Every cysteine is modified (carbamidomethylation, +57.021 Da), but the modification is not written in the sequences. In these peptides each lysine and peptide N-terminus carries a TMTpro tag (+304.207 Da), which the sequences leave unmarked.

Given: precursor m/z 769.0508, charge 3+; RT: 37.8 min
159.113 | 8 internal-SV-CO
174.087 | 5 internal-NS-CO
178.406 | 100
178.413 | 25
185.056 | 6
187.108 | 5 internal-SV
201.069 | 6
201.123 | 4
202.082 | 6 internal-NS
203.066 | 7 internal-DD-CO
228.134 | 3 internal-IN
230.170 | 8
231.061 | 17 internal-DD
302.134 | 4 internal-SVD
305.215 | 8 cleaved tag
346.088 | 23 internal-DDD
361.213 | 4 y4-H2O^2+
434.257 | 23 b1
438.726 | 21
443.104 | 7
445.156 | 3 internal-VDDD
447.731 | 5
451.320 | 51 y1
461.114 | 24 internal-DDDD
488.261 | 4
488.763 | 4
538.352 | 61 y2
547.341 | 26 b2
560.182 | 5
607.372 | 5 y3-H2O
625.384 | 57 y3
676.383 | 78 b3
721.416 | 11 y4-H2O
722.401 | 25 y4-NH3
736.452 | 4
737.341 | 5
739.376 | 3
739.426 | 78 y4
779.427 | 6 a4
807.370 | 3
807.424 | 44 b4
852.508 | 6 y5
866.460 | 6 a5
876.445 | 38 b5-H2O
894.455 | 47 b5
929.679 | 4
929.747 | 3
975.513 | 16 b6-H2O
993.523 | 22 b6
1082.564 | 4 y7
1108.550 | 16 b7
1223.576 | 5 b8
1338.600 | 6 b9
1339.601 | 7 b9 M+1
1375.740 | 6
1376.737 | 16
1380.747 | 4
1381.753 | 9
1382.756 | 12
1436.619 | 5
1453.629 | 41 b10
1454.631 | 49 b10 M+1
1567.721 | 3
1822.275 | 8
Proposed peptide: EIEMSVDDDDINSSK
Certainty: 0.99
Modifications: only the fixed ones; Calculated mass: 2304.1288 Da; Error: +0.8 ppm; Backbone bonds with an ion: 14 of 14; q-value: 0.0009; Source protein: Anillin (ANLN, Q9NQW6); Location: 549-563; Species: Homo sapiens; Observed mass: 2304.131 Da

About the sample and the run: The sample was sourced from Homo sapiens. Experimental condition: strain: HCT116; material: cell lysate; extract: soluble fraction after 48-58 °C heat gradient; multiplexed treatments: water control, O-acetyl-ADP-ribose, ADP-ribose, nicotinamide, NAD, AMP (1 mM each). Proteolysis was carried out with trypsin. Run on Orbitrap Fusion Lumos, fragmented with HCD.